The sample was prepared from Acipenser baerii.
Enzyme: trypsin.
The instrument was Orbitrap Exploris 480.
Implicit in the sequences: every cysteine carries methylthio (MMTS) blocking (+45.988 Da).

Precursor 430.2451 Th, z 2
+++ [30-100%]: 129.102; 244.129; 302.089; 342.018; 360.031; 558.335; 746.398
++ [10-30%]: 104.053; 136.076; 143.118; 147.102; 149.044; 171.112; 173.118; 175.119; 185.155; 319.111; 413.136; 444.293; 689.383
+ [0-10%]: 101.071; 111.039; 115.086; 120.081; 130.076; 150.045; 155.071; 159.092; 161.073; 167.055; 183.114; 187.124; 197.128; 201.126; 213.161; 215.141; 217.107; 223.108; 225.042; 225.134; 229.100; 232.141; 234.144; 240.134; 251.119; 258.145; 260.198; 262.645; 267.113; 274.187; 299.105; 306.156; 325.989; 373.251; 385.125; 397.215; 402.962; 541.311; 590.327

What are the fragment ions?
imm M = 104.053 | a2 = 143.118 | b2 = 171.112 | y1 = 175.119 | y2 = 274.187 | y4 = 444.293 | y5-17 = 541.311 | y5 = 558.335 | y6 = 689.383 | y7 = 746.398

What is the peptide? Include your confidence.
* IGMNAVVR | confident